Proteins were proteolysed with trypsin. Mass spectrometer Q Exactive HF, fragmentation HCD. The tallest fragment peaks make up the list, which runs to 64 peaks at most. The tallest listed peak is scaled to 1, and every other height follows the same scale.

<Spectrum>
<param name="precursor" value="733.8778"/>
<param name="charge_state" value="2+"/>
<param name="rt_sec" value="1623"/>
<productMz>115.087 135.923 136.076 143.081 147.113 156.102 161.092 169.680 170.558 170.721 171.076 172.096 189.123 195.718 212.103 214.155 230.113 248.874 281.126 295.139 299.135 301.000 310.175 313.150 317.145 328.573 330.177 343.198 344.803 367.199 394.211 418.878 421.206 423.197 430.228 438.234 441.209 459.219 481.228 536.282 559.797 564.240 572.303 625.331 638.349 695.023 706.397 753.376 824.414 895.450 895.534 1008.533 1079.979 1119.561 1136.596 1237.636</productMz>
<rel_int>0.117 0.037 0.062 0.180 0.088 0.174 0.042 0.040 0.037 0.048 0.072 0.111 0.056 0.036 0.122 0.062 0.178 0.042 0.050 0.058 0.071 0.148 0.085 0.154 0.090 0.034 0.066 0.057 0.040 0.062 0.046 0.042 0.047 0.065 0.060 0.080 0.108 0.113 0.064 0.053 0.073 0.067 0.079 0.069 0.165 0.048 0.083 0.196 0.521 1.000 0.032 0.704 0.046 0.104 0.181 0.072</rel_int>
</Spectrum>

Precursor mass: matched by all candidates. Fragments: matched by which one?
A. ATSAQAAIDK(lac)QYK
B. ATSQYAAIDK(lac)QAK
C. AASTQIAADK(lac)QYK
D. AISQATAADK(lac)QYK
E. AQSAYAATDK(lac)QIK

Best fit: C

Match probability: 90%
Matched peaks:
895.450 y7
1008.533 y8
824.414 y6
753.376 y5
1136.596 y9
143.081 b2
230.113 b3
638.349 y4
313.150 b4-H2O
212.103 b3-H2O
115.087 a2
459.219 b5
441.209 b5-H2O
1119.561 y9-NH3
317.145 int(STQ)
147.113 y1
310.175 y2
438.234 y3
572.303 b6
559.797 y9-H2O²⁺
1237.636 y10
299.135 int(STQ-H2O)
625.331 b7-H2O
136.076 immonium Y
430.228 int(STQI)
343.198 int(TQI)
421.206 y3-NH3